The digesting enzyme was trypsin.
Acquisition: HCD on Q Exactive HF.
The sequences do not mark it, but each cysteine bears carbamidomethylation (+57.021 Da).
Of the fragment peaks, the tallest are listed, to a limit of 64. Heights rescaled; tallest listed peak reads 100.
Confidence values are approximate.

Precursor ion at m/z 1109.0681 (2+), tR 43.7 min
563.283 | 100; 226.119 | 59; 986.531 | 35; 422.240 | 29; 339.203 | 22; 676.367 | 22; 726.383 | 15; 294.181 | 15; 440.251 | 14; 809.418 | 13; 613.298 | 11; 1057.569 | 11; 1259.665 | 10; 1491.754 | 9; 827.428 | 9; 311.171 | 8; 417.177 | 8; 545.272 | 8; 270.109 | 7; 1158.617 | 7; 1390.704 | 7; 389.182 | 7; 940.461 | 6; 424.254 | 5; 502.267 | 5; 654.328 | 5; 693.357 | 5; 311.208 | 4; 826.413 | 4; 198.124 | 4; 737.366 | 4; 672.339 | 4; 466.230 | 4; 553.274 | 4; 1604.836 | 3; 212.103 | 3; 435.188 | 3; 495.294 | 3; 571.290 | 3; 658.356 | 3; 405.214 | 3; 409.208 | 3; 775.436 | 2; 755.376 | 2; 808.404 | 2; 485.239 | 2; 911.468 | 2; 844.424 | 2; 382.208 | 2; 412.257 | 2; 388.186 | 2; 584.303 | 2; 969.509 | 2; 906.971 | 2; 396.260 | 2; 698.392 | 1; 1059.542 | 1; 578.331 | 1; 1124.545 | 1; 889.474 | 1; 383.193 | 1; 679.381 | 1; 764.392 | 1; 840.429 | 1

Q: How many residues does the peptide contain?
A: It contains 20 residues.

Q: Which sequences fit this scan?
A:
* [Gln->pyro-Glu]-QYLPQLTMTTAPNVLPGDFK, probability 99%

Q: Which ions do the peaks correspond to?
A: 198.124 internal PQ-CO, 212.103 internal PN, 226.119 internal PQ, 270.109 internal PGD, 294.181 y2, 311.171 internal PNV, 339.203 internal LPQ, 382.208 internal APNV, 383.193 internal LPGD, 388.186 b3, 409.208 y3, 417.177 internal PGDF, 424.254 internal PNVL, 435.188 internal TMTT, 440.251 internal PQLT, 466.230 y4, 485.239 b4, 502.267 internal YLPQ, 545.272 y5-H2O, 563.283 y5, 571.290 internal PQLTM, 578.331 internal PNVLPG, 613.298 b5, 658.356 y6-H2O, 672.339 internal PQLTMT, 676.367 y6, 698.392 a6, 726.383 b6, 775.436 y7, 809.418 b7-H2O, 827.428 b7, 889.474 y8, 906.971 y17-NH3²⁺, 940.461 b8-H2O, 969.509 y9-NH3, 986.531 y9, 1057.569 y10, 1158.617 y11, 1259.665 y12, 1390.704 y13, 1491.754 y14, 1604.836 y15

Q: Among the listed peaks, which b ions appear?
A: b3, b4, b5, b6 and b7.